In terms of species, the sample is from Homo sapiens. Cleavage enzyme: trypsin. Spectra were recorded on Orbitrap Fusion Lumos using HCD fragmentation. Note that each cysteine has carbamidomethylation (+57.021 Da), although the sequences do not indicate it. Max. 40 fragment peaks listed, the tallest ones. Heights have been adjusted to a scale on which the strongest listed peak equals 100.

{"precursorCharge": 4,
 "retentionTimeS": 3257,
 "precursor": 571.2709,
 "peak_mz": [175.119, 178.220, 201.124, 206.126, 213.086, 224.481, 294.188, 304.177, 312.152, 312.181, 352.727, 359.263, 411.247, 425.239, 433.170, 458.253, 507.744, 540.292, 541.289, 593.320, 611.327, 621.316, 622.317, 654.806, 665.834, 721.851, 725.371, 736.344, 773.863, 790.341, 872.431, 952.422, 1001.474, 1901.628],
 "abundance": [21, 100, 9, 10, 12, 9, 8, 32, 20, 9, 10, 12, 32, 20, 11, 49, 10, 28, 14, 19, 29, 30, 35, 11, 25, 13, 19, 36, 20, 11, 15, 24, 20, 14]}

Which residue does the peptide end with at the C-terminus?
R = arginine.

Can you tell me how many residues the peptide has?
It has 18 residues.

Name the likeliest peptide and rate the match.
RFPGYDSESK(gg)EFNAEVHR
Probability correct: 0.99

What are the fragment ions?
[(175.119, "y1"), (206.126, "y3++"), (304.177, "b2"), (312.181, "y2"), (411.247, "y3"), (433.170, "internal PGYD"), (458.253, "b4"), (540.292, "y4"), (593.320, "y5-H2O"), (611.327, "y5"), (621.316, "b5"), (622.317, "y9++"), (665.834, "y10++"), (721.851, "y11-NH3++"), (725.371, "y6"), (736.344, "b6"), (773.863, "y12++"), (872.431, "y7"), (952.422, "b8"), (1001.474, "y8")]

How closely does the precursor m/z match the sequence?
The mass error is +1.4 ppm, as the calculated m/z is 571.2701.

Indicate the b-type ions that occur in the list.
b2, b4, b5, b6 and b8.